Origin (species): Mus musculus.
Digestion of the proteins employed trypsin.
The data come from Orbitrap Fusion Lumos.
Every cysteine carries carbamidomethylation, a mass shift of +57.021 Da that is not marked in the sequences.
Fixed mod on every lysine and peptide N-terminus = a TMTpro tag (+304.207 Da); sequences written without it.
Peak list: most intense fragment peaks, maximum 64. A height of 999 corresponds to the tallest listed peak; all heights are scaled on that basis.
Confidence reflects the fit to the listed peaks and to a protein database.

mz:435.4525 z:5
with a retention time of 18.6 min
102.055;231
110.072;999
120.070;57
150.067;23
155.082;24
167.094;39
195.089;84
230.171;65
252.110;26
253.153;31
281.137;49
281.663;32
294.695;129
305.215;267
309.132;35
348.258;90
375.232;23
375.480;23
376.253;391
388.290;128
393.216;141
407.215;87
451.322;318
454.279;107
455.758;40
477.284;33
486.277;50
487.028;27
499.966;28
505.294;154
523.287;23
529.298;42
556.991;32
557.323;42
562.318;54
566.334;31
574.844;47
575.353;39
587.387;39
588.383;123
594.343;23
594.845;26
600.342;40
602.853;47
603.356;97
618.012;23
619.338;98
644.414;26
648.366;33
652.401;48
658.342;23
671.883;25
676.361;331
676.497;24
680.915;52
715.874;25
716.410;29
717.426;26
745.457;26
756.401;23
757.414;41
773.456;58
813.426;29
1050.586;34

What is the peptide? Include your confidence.
AEGGGHGPGKEHK [almost certain]

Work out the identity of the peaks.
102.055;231 [immonium E]
110.072;999 [immonium H]
120.070;57 [?]
150.067;23 [?]
155.082;24 [int. GP]
167.094;39 [int. GH-CO]
195.089;84 [int. GH]
230.171;65 [?]
252.110;26 [int. GGH]
253.153;31 [?]
281.137;49 [?]
281.663;32 [?]
294.695;129 [y2^2]
305.215;267 [tag ion]
309.132;35 [int. GGGH]
348.258;90 [a1]
375.232;23 [?]
375.480;23 [?]
376.253;391 [b1]
388.290;128 [?]
393.216;141 [?]
407.215;87 [b6^2]
451.322;318 [y1]
454.279;107 [y7^3]
455.758;40 [?]
477.284;33 [?]
486.277;50 [b10^3]
487.028;27 [?]
499.966;28 [y8^3]
505.294;154 [b2]
523.287;23 [?]
529.298;42 [b11^3]
556.991;32 [y11^3]
557.323;42 [y11^3+i]
562.318;54 [b3]
566.334;31 [?]
574.844;47 [?]
575.353;39 [?]
587.387;39 [int. PGK]
588.383;123 [y2]
594.343;23 [?]
594.845;26 [?]
600.342;40 [?]
602.853;47 [?]
603.356;97 [?]
618.012;23 [?]
619.338;98 [b4]
644.414;26 [?]
648.366;33 [a5]
652.401;48 [y6^2]
658.342;23 [b5-H2O]
671.883;25 [?]
676.361;331 [b5]
676.497;24 [?]
680.915;52 [y7^2]
715.874;25 [?]
716.410;29 [?]
717.426;26 [y3]
745.457;26 [?]
756.401;23 [?]
757.414;41 [?]
773.456;58 [?]
813.426;29 [b6]
1050.586;34 [?]

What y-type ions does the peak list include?
y1, y2, y3, y6, y7, y8 and y11.

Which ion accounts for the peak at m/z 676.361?
At m/z 676.361: b5, corresponding to the first 5 residues (AEGGG), charge 1+.